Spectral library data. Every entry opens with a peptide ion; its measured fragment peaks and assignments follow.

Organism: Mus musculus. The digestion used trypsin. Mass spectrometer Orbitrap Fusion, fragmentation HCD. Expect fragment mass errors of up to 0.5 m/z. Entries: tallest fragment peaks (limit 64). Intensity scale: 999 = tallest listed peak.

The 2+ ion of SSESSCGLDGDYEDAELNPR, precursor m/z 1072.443
129.08 [287]
157.10 [97] (b2-H2O or y1-H2O)
159.13 [178]
175.06 [290] (b2 or y1)
226.14 [237]
244.19 [146]
272.16 [395] (y2)
283.19 [165]
286.12 [126] (b3-H2O)
290.14 [157]
304.14 [124] (b3)
355.26 [96]
373.20 [95] (b4-H2O)
386.30 [232] (y3)
390.20 [133]
412.20 [100]
442.27 [97]
499.30 [189] (y4)
501.19 [101]
563.38 [108]
569.26 [96]
628.27 [167] (y5)
678.45 [114]
695.24 [436]
696.00 [159]
699.41 [199] (y6)
769.28 [100]
776.63 [142]
777.44 [147]
779.42 [116]
814.48 [133] (y7)
853.34 [135]
861.47 [127]
873.24 [123]
892.68 [169]
894.27 [143]
977.78 [546]
978.84 [366]
979.68 [360]
989.66 [321]
995.23 [999]
995.94 [466]
1039.65 [237]
1053.88 [532]
1067.63 [220]
1091.71 [216]
1106.47 [320] (y9)
1107.59 [248] (y9 13C)
1164.85 [517]
1165.73 [423]
1193.32 [768]
1194.30 [348]
1258.58 [129]
1259.49 [125]
1266.98 [210]
1278.54 [436] (y11)
1279.59 [157] (y11 13C)
1291.81 [139]
1350.94 [141]
1351.85 [382]
1379.42 [296]
1380.30 [275]
1393.65 [281] (y12)
1394.66 [225] (y12 13C)
Probability: 0.99

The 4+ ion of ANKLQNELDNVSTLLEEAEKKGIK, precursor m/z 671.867
129.11 [167] (y1-H2O)
136.11 [146]
147.14 [64] (y1)
171.06 [59]
185.14 [94]
186.12 [125] (b2)
201.12 [62]
226.15 [64]
230.09 [121]
243.15 [63] (y2-NH3)
244.12 [69]
284.21 [69]
302.18 [50]
314.26 [64] (b3)
317.21 [68] (y3)
385.98 [67]
391.25 [74]
399.50 [84]
416.32 [59]
425.22 [57]
427.29 [75]
434.31 [81]
442.31 [79]
445.30 [62] (y4)
555.37 [100] (b5)
556.31 [64]
563.61 [53]
571.42 [62]
573.12 [155] (y10++)
574.15 [70]
620.51 [72]
629.56 [113] (y11++)
669.36 [78] (b6)
680.02 [223] (y12++)
714.68 [139] (b13++ or y13-H2O++)
723.65 [999] (y13++)
724.55 [250]
772.72 [120]
773.59 [202] (y7)
798.43 [154] (b7)
830.59 [166]
834.08 [159] (y22+++)
878.83 [166]
887.73 [592] (y16++)
888.70 [284]
893.59 [135] (b8-H2O)
902.57 [110] (y8)
903.63 [86]
935.77 [90]
943.84 [178]
944.74 [239]
956.86 [73]
1000.52 [45]
1026.68 [46] (b9)
1031.60 [130] (y9)
1032.58 [76] (y9 13C)
1056.93 [71]
1065.81 [46] (y19++)
1124.62 [44]
1129.70 [35] (y20++)
1140.57 [64] (b10)
1141.58 [44] (b10 13C)
1144.66 [104] (y10)
1145.67 [69] (y10 13C)
Probability: 0.99

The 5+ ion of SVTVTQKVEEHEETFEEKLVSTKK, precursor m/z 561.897
129.14 [354] (y1-H2O)
130.12 [93]
147.16 [116] (y1)
159.14 [999] (a2)
173.10 [436]
187.08 [173] (b2)
201.11 [148]
230.20 [105]
240.17 [68]
272.17 [51]
275.26 [30] (y2)
288.14 [34] (b3)
314.65 [32]
316.15 [36]
338.30 [24] (y6++)
341.32 [39]
343.23 [29]
376.30 [29] (y3)
416.14 [31]
447.64 [32]
457.59 [47]
458.40 [51]
463.31 [94] (y4)
466.99 [99] (y8++)
558.36 [56] (precursor-H2O^5)
559.13 [96]
569.26 [55]
605.84 [188]
628.35 [135]
630.49 [195]
651.44 [238]
656.05 [866]
675.43 [135] (y6)
701.38 [78]
731.22 [150]
767.97 [141]
773.54 [66] (y19+++)
784.67 [93] (y13++)
791.36 [70]
801.46 [87]
807.40 [511] (y20+++)
808.21 [146]
825.54 [80] (b8-H2O)
837.45 [80]
844.66 [76]
908.80 [57]
909.40 [40]
910.18 [59]
922.42 [56]
974.23 [40]
982.71 [59]
1022.68 [20] (y17-H2O++)
1023.60 [23]
1031.82 [93] (y17++)
1032.77 [53]
1095.96 [71]
1096.82 [37]
1111.56 [10]
1131.69 [11]
1137.42 [27]
1138.30 [21]
1259.66 [11]
Probability: 0.99